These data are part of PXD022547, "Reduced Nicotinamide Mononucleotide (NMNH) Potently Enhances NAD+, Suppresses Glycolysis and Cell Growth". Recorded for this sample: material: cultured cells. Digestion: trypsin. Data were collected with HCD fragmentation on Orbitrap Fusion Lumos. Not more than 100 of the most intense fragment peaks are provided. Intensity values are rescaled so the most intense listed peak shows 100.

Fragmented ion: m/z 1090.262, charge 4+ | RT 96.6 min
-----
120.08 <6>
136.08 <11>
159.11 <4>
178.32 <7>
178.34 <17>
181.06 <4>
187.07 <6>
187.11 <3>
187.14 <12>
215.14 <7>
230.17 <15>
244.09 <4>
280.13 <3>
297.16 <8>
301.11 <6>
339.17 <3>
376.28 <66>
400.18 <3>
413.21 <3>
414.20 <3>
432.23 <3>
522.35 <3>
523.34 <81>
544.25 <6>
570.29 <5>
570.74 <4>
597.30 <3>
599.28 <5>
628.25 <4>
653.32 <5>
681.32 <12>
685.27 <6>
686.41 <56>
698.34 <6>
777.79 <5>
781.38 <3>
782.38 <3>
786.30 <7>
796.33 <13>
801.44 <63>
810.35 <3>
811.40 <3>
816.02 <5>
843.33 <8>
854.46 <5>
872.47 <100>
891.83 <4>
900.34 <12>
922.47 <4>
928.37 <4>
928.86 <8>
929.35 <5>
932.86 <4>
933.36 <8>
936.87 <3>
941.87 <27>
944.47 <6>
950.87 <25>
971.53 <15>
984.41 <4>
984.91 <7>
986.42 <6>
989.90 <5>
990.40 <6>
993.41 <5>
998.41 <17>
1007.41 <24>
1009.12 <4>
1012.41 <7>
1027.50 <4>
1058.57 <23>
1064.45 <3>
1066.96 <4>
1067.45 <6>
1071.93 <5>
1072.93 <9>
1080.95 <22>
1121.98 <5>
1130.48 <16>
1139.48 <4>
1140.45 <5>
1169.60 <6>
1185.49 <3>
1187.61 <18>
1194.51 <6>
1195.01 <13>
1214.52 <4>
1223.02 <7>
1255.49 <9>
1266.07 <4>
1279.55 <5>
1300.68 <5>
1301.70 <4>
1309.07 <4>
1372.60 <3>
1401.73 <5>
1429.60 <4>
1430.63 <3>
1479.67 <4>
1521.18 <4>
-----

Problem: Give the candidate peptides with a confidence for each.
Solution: DQGSRHDSEQDNSDNNTIFVQGLGENVTIESVADYFK[+229.1629] (prob. 99%)

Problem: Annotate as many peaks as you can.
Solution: 120.08 (Imm-F), 136.08 (Imm-Y), 159.11 (SV-CO internal), 187.07 (GE internal), 187.11 (SV internal), 187.14 (TI-CO internal), 215.14 (TI internal), 230.17 (cleaved tag), 244.09 (b2), 301.11 (b3), 376.28 (y1), 400.18 (GENV internal), 414.20 (LGEN internal), 523.34 (y2), 544.25 (b5), 570.74 (b10^2+), 628.25 (b11^2+), 685.27 (b12^2+), 686.41 (y3), 777.79 (b14-NH3^2+), 786.30 (b14^2+), 796.33 (b7), 801.44 (y4), 843.33 (b15^2+), 854.46 (y5-H2O), 872.47 (y5), 891.83 (b16-NH3^2+), 900.34 (b16^2+), 941.87 (b17-H2O^2+), 950.87 (b17^2+), 971.53 (y6), 998.41 (b18-H2O^2+), 1007.41 (b18^2+), 1012.41 (b9), 1058.57 (y7), 1071.93 (b19-H2O^2+), 1080.95 (b19^2+), 1121.98 (b20-NH3^2+), 1130.48 (b20^2+), 1140.45 (b10), 1169.60 (y8-H2O), 1185.49 (b21-H2O^2+), 1187.61 (y8), 1194.51 (b21^2+), 1195.01 (b21^2+ isotope), 1214.52 (b22-NH3^2+), 1223.02 (b22^2+), 1255.49 (b11), 1279.55 (b23^2+), 1372.60 (b25^2+), 1401.73 (y10), 1429.60 (b26^2+), 1521.18 (b28-NH3^2+)

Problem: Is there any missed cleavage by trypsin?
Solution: The peptide has 1, after R5.

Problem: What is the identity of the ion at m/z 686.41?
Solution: At m/z 686.41 the ion is y3, which denotes the last 3 residues (YFK), charge 1+.